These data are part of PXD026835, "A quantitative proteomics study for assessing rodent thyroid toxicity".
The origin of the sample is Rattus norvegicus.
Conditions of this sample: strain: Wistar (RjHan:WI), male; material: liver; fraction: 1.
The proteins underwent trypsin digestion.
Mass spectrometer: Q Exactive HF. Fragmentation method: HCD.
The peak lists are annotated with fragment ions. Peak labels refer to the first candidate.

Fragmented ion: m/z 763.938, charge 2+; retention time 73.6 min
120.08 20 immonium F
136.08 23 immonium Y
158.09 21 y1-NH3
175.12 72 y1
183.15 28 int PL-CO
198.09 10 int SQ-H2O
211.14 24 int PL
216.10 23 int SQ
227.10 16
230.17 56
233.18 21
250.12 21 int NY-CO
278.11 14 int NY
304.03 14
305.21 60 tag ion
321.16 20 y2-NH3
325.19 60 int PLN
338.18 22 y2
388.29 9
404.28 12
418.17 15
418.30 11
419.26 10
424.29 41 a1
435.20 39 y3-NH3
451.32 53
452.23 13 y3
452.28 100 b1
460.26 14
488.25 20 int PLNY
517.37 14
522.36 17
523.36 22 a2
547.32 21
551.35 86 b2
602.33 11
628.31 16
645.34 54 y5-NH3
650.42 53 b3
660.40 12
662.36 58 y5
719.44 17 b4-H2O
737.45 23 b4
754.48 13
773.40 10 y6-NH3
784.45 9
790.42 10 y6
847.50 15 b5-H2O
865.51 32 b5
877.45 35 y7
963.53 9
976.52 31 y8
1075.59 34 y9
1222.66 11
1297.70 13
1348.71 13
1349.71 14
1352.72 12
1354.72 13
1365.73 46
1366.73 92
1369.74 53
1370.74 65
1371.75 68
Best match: [+304.2071]-FVVSQPLNYR
Confidence: 99%
Elemental formula: C65[13C]7H112N16[15N]2O18; Intensity explained: 60%; Backbone bonds with an ion: 8 of 9; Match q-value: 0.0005; From protein: 4-trimethylaminobutyraldehyde dehydrogenase (Aldh9a1, Q9JLJ3); Precursor neutral mass: 1525.861 Da; Termini: one end was not made by the enzyme; Stretches of unproven order: P6-L7